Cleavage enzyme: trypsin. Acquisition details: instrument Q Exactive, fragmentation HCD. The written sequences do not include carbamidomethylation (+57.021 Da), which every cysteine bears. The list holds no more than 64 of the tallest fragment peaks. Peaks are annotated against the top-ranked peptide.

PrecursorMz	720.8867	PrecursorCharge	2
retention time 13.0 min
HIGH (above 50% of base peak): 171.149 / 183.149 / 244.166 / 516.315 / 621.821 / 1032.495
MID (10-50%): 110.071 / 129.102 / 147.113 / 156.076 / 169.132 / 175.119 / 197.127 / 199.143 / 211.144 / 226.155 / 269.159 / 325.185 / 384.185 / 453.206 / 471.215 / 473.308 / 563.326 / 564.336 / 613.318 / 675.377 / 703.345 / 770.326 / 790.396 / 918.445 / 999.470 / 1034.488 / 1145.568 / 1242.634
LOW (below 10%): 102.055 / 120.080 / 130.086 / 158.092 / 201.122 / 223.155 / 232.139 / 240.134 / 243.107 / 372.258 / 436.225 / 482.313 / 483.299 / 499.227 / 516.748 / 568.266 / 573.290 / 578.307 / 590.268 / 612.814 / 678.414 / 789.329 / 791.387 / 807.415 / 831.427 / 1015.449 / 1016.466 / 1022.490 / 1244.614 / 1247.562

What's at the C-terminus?
It is lysine (K).

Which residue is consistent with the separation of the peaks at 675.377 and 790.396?
For a gap of 115.019, the match is aspartate (D), with residue mass 115.027.

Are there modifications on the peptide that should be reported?
No, none.

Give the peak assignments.
147.11 (y1 +K), 244.17 (y2 +P), 372.26 (y3 +K), 473.31 (y4 +T), 675.38 (y6 +SD), 790.40 (y7 +D), 918.45 (y8 +Q), 1032.50 (y9 +N), 516.75 (y9^2), 1145.57 (y10 +I), 573.29 (y10^2), 1242.63 (y11 +P), 621.82 (y11^2), 199.14 (b2 +VV), 129.10 (y1-H2O), 130.09 (y1-NH3), 226.16 (y2-H2O), 1015.45 (y9-NH3), 612.81 (y11-H2O^2), 613.32 (y11-NH3^2), 171.15 (a2), 169.13 (internal VP-CO), 183.15 (internal PI-CO), 197.13 (internal VP), 211.14 (internal PI), 243.11 (internal NQ), 325.19 (internal PIN)

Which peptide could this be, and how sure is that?
VVPINQDSDTKPK (very strong)